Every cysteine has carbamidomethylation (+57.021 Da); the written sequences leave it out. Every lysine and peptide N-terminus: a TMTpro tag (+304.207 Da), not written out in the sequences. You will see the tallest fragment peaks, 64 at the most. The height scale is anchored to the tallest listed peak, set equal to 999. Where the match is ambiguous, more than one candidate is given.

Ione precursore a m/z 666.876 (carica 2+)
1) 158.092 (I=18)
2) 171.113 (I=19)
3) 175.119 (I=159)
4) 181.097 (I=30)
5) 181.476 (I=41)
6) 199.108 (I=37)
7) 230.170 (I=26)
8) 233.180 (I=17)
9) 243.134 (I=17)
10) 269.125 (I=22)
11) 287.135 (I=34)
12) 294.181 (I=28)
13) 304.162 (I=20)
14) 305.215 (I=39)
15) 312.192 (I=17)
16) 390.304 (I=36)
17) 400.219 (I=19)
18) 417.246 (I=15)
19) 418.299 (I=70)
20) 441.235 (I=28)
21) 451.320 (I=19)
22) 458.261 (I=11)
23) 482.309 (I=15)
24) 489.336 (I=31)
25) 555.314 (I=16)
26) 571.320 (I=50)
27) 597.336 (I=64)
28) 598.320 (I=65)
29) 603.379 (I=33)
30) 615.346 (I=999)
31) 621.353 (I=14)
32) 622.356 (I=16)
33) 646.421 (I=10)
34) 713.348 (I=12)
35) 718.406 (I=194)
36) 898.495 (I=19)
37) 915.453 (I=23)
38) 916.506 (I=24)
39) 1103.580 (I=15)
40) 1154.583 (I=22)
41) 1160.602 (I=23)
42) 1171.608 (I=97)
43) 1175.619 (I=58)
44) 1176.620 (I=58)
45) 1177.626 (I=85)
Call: LANDPTIER
Est. probability: 99%
Modifications: only the fixed ones | Molecular formula: C51[13C]7H98N14[15N]2O19 | Monoisotopic mass: 1331.7370 Da | Share of listed intensity explained: 77% | Bond coverage: 7 of 8 | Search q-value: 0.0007 | Cleavage: one end was not made by the enzyme | Order not shown by the fragments: P5-T6
Fragment ions: y1-NH3 (158.092), internal-PT-CO (171.113), y1 (175.119), internal-PT-H2O (181.097), internal-PT (199.108), internal-IE (243.134), y2-NH3 (287.135), internal-PTI-H2O (294.181), y2 (304.162), cleaved tag (305.215), internal-PTI (312.192), a1 (390.304), y3-NH3 (400.219), y3 (417.246), b1 (418.299), internal-PTIE (441.235), b2 (489.336), y5-H2O (597.336), y5-NH3 (598.320), b3 (603.379), y5 (615.346), y6-NH3 (713.348), b4 (718.406), b6-H2O (898.495), y8 (915.453), b6 (916.506)

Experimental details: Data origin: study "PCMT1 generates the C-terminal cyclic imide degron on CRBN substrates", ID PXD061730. Species listed for the study: Homo sapiens and Mus musculus. Sample conditions: run type: fraction series; material: hippocampus; tmt channels: wild type and Crbn knockout mice (4 each); fraction: 14. Protein cleavage by trypsin. The peptide ions were fragmented by HCD; the mass spectrometer was Orbitrap Eclipse.